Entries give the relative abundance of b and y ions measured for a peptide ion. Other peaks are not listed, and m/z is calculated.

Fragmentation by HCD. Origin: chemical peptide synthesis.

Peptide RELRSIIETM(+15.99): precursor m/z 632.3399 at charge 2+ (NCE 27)
[166.053 41] (y1)
[267.101 26] (y2)
[286.151 18] (b2)
[434.772 12] (b7 2+)
[499.293 100] (b8 2+)
[549.817 41] (b9 2+)
[555.336 10] (b4)
[978.529 18] (y8)

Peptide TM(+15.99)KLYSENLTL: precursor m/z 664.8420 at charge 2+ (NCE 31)
[132.102 26] (y1)
[233.150 100] (y2)
[249.090 26] (b2)
[490.269 29] (b4)
[492.229 32] (b8 2+)
[653.333 24] (b5)
[869.407 22] (b7)
[983.450 48] (b8)
[1096.534 16] (b9)

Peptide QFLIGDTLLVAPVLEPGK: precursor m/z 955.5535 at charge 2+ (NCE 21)
[147.113 3] (y1)
[276.134 22] (b2)
[301.187 80] (y3)
[389.218 53] (b3)
[430.230 17] (y4)
[502.302 38] (b4)
[543.314 12] (y5)
[559.324 7] (b5)
[674.351 11] (b6)
[739.435 56] (y7)
[775.398 11] (b7)
[810.472 100] (y8)
[817.990 9] (y16 2+)
[888.483 22] (b8)
[909.540 56] (y9)
[1001.567 29] (b9)
[1022.624 49] (y10)
[1100.635 36] (b10)
[1135.708 15] (y11)
[1171.672 20] (b11)
[1236.756 12] (y12)
[1351.783 9] (y13)
[1408.805 45] (y14)
[1480.877 5] (b14)
[1521.889 18] (y15)
[1609.920 11] (b15)
[1634.973 4] (y16)

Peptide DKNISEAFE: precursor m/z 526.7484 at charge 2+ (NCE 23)
[148.060 100] (y1)
[244.129 9] (b2)
[295.129 88] (y2)
[344.169 2] (b6 2+)
[358.172 5] (b3)
[366.166 17] (y3)
[379.688 18] (b7 2+)
[453.222 8] (b8 2+)
[471.256 35] (b4)
[495.209 8] (y4)
[558.288 10] (b5)
[582.241 20] (y5)
[687.331 24] (b6)
[695.325 3] (y6)
[758.368 95] (b7)
[809.368 3] (y7)
[905.436 61] (b8)

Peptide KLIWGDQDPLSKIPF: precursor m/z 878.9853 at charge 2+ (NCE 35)
[166.086 2] (y1)
[242.186 5] (b2)
[263.139 100] (y2)
[355.270 15] (b3)
[376.223 5] (y3)
[478.745 2] (b8 2+)
[504.318 1] (y4)
[527.272 3] (b9 2+)
[541.350 9] (b4)
[591.350 1] (y5)
[598.371 3] (b5)
[627.330 1] (b11 2+)
[747.919 6] (b13 2+)
[801.487 1] (y7)
[841.457 5] (b7)
[956.484 38] (b8)
[1053.536 2] (b9)
[1166.620 14] (b10)
[1253.652 13] (b11)
[1381.747 4] (b12)
[1494.832 2] (b13)

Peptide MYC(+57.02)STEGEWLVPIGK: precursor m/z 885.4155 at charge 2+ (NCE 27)
[147.113 4] (y1)
[204.134 11] (y2)
[295.111 8] (b2)
[317.218 4] (y3)
[414.271 100] (y4)
[455.142 9] (b3)
[513.340 11] (y5)
[812.503 4] (y7)
[998.567 7] (y9)
[1127.609 7] (y10)
[1228.657 12] (y11)
[1257.491 4] (b10)
[1315.689 9] (y12)
[1356.560 8] (b11)
[1475.720 6] (y13)

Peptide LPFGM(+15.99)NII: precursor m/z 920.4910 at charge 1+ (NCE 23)
[211.144 4] (b2)
[359.229 6] (y3)
[562.269 14] (b5)
[676.312 20] (b6)
[710.354 9] (y6)
[789.396 100] (b7)
[807.407 24] (y7)

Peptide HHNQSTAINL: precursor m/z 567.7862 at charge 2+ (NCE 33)
[132.102 23] (y1)
[246.145 39] (y2)
[275.125 29] (b2)
[302.633 5] (b5 2+)
[353.157 20] (b6 2+)
[388.675 28] (b7 2+)
[389.168 13] (b3)
[445.217 4] (b8 2+)
[517.227 14] (b4)
[604.259 7] (b5)
[705.306 17] (b6)
[776.343 100] (b7)
[889.427 52] (b8)
[1003.470 10] (b9)

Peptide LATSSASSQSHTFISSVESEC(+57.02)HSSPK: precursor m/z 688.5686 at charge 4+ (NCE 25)
[147.113 3] (y1)
[185.128 51] (b2)
[244.166 8] (y2)
[286.176 13] (b3)
[331.198 4] (y3)
[358.163 3] (y6 2+)
[418.230 3] (y4)
[466.201 5] (y8 2+)
[530.722 4] (y9 2+)
[623.772 4] (y11 2+)
[667.288 13] (y12 2+)
[682.978 15] (y18 3+)
[715.319 4] (y6)
[723.830 5] (y13 2+)
[740.999 20] (y20 3+)
[764.678 24] (y21 3+)
[793.689 44] (y22 3+)
[797.364 2] (y14 2+)
[822.699 45] (y23 3+)
[844.362 9] (y7)
[847.888 3] (y15 2+)
[856.382 100] (y24 3+)
[880.061 18] (y25 3+)
[910.937 7] (b18 2+)
[931.394 8] (y8)
[959.934 7] (y17 2+)
[1023.963 2] (y18 2+)
[1060.436 11] (y9)
[1067.479 7] (y19 2+)
[1110.995 5] (y20 2+)
[1146.514 2] (y21 2+)
[1159.505 4] (y10)
[1246.537 3] (y11)
[1333.569 2] (y12)

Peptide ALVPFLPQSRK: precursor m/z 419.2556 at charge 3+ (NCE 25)
[147.113 1] (y1)
[185.128 43] (b2)
[195.627 1] (y3 2+)
[259.656 1] (y4 2+)
[284.197 6] (b3)
[303.214 1] (y2)
[308.182 5] (y5 2+)
[364.724 5] (y6 2+)
[381.250 1] (b4)
[390.246 1] (y3)
[438.259 4] (y7 2+)
[486.785 100] (y8 2+)
[518.305 1] (y4)
[528.318 1] (b5)
[536.319 25] (y9 2+)
[555.327 1] (b10 2+)
[592.861 1] (y10 2+)
[615.357 29] (y5)
[641.402 1] (b6)
[728.441 7] (y6)
[875.510 4] (y7)
[972.562 1] (y8)

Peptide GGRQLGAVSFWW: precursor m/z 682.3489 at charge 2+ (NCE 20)
[205.097 43] (y1)
[271.151 1] (b3)
[370.214 1] (b8 2+)
[391.176 91] (y2)
[399.210 3] (b4)
[413.730 2] (b9 2+)
[487.264 16] (b10 2+)
[512.294 13] (b5)
[538.245 11] (y3)
[569.315 5] (b6)
[580.304 76] (b11 2+)
[625.277 23] (y4)
[640.353 18] (b7)
[653.838 9] (y11 2+)
[724.345 7] (y5)
[739.421 60] (b8)
[795.382 2] (y6)
[826.453 22] (b9)
[852.404 4] (y7)
[965.488 1] (y8)
[973.521 100] (b10)
[1093.547 1] (y9)
[1159.601 44] (b11)

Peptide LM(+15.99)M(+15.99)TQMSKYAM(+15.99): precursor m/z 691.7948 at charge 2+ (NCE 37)
[166.053 100] (y1)
[237.090 40] (y2)
[261.127 55] (b2)
[400.154 14] (y3)
[408.162 9] (b3)
[492.222 5] (b8 2+)
[509.210 4] (b4)
[528.249 24] (y4)
[615.281 30] (y5)
[637.268 8] (b5)
[746.321 25] (y6)
[874.380 7] (y7)
[975.427 17] (y8)
[1122.463 6] (y9)